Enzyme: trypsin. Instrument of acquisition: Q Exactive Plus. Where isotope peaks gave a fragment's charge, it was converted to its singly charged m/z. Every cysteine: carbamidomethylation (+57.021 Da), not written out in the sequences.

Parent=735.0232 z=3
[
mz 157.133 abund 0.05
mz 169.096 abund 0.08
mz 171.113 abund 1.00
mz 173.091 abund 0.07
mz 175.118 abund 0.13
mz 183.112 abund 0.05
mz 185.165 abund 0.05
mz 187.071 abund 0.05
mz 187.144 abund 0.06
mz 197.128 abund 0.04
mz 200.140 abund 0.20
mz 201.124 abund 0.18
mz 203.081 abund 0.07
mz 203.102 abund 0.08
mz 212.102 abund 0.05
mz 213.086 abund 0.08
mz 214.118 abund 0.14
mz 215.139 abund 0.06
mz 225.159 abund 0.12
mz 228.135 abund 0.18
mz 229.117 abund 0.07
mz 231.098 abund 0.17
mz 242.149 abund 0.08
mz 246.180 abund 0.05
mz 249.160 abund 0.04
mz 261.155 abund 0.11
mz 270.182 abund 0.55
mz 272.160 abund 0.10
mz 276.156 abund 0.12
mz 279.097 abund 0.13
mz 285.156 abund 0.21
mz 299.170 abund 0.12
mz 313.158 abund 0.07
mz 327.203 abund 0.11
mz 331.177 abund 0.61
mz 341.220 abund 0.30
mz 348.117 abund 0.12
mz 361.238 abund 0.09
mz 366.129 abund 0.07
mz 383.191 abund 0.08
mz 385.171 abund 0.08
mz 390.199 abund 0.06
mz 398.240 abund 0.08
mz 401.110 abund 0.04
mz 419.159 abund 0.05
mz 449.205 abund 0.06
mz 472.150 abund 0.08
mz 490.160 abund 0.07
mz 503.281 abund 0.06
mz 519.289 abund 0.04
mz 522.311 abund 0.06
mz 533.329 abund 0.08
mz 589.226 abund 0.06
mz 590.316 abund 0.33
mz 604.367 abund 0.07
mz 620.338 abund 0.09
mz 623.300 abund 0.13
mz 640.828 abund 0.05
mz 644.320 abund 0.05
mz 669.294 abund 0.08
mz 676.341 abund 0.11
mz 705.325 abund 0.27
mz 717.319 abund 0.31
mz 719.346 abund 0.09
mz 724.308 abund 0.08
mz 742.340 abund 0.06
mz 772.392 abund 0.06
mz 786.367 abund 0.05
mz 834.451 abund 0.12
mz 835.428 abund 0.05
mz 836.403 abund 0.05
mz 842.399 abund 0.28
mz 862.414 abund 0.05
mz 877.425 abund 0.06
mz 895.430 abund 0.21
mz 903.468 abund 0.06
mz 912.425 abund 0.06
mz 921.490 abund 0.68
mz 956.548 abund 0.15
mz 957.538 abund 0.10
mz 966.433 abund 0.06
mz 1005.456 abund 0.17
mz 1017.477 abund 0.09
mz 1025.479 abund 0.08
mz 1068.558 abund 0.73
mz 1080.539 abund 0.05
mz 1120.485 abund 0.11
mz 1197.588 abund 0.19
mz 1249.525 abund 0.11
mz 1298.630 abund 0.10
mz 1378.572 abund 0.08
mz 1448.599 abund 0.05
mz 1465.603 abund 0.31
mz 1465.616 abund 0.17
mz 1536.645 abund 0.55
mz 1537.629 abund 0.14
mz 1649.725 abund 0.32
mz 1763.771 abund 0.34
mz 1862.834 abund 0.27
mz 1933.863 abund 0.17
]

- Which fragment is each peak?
  171.113: b_2
270.182: b_3
272.160: int(LAS)
276.156: y_2
285.156: int(AVN)
299.170: int(NLA)
327.203: int(VNL)
341.220: b_4
390.199: y_3
398.240: int(AVNL)
503.281: y_4
590.316: y_5
724.308: y_12-H2O 2+
842.399: y_7
1005.456: y_8
1120.485: y_9
1249.525: y_10
1378.572: y_11
1448.599: y_12-NH3
1465.603: y_12
1536.645: y_13
1649.725: y_14
1763.771: y_15
1862.834: y_16
1933.863: y_17

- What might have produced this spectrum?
  AVVAVNLASEEDYHN[Deamidated]SLNEK
Probability correct: 98%
Could also be: -

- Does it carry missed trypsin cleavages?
  Missed sites: 0.

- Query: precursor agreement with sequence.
  Expected m/z 735.0220; deviation +1.7 ppm.

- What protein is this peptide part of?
  Universal stress protein E (uspE, A0A144C9U6), residues 156 to 175; number of other genes with the same peptide: 4.